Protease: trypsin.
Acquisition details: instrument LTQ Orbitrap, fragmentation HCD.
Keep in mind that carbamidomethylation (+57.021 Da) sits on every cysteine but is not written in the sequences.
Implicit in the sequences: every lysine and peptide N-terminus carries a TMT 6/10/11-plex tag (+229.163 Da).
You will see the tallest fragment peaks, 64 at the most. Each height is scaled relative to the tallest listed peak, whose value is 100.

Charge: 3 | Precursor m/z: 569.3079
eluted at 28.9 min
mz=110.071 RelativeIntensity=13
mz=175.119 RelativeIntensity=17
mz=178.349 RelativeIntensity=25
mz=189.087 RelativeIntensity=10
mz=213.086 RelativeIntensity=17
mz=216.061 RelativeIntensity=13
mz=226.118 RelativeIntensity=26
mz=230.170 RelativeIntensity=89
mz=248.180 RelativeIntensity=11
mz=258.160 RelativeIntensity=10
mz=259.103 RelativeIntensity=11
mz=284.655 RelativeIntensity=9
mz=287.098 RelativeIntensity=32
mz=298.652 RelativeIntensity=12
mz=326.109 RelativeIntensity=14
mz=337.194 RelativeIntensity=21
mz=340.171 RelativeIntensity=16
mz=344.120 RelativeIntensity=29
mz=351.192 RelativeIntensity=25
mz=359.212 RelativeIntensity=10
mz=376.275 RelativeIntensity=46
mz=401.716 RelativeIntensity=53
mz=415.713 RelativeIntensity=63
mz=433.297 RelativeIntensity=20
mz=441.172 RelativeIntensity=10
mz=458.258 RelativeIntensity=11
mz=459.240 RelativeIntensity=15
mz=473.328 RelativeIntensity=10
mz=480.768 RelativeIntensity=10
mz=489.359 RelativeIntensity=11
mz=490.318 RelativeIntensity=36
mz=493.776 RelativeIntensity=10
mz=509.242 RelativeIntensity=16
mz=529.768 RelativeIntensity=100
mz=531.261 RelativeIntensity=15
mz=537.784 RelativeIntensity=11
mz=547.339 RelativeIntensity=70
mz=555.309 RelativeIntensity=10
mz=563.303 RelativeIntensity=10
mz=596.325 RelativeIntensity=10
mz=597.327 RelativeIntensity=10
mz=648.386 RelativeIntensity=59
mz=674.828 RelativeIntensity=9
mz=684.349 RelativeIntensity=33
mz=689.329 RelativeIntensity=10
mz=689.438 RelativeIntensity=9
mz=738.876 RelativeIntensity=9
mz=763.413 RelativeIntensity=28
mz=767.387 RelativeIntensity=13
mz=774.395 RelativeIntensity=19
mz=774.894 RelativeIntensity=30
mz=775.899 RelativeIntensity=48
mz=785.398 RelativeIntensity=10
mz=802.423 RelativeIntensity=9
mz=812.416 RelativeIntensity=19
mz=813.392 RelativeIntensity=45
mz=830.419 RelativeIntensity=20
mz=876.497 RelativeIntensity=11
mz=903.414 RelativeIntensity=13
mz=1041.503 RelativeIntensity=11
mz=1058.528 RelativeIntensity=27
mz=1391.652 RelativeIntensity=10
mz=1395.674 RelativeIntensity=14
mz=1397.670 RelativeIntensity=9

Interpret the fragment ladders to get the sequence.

The precursor, m/z 569.3079 with charge state 3+, has neutral mass 1704.902 Da.

The y series is read from the C-terminus and starts from water plus a proton (19.018):
y1 376.275: +357.257 = K(+229.16)
y2 433.297: +57.022 = G
y3 490.318: +57.021 = G
y4 547.339: +57.021 = G
y5 648.386: +101.047 = T
y6 763.413: +115.027 = D
y7 876.497: +113.084 = L/I
MH+ minus the last y ion: 829.41 = a gap of unknown composition

b series read N-terminus first; origin at a proton (1.007):
b1 359.212: +358.205 = E with the terminal +229.16
b? 830.419: +471.207 = a gap of unknown composition
b? 1058.528: +228.109 = a gap that could be D + L/I, or E + V, or M + P

That gives E(471.207 Da)LDTGGGK; these steps do not settle the rest. L = Leu or Ile.

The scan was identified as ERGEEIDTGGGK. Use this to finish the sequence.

RGEE accounts for the 471.207 gap (calc. 471.208).
Peptide mass: 1704.905 Da (calculated).

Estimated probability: 99%
Peak identities:
m/z 529.77: b7(2+)
m/z 230.17: tag ion
m/z 547.34: y4
m/z 415.71: b5(2+)
m/z 648.39: y5
m/z 376.28: y1
m/z 813.39: b5-NH3
m/z 490.32: y3
m/z 684.35: b4-NH3
m/z 763.41: y6
m/z 1058.53: b7
m/z 351.19: b4(2+)
m/z 433.30: y2
m/z 830.42: b5
m/z 812.42: b5-H2O
m/z 1041.50: b7-NH3
m/z 876.50: y7
m/z 258.16: b2(2+)
m/z 359.21: b1
m/z 563.30: p-H2O(3+)
m/z 555.31: b3-NH3
m/z 802.42: a5